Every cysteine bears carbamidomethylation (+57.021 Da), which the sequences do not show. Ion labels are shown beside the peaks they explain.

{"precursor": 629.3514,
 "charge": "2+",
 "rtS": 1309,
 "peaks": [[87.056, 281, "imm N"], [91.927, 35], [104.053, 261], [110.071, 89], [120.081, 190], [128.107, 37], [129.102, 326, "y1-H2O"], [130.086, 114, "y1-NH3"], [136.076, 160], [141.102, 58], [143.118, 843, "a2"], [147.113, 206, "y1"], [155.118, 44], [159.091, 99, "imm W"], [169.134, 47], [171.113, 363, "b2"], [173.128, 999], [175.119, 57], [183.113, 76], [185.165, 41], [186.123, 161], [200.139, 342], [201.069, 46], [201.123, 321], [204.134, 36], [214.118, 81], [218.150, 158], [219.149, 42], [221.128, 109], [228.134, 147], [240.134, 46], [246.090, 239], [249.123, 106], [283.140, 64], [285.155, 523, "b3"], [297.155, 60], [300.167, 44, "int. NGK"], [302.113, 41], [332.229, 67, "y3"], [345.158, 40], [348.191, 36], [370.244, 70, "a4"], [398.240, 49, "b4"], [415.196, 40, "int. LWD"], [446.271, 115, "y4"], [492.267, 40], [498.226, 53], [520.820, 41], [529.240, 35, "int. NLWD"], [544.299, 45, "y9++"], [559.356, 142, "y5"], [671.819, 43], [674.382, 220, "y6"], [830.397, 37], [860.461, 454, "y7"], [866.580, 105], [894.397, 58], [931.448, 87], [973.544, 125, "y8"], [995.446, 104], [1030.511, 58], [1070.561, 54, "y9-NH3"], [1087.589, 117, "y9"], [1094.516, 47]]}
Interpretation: GINLWDINGKK (confident)
Mass error: +0.4 ppm | Backbone bonds with an ion: 8 of 10 | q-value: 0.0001 | Protein's organism: Acetivibrio thermocellus | Measured neutral mass: 1256.688 Da | Order taken from the database: G1-I2, G9-K10

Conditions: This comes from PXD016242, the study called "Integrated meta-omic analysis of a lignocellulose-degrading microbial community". Sample conditions: organism: SEM1b microbial consortium (Ruminiclostridium thermocellum, Coprothermobacter proteolyticus, Methanothermobacter thermautotrophicus and others); material: cells from culture; medium: spruce cellulose medium; time: 13 h. Enzyme: trypsin. MS instrument: Q Exactive | fragmentation: HCD.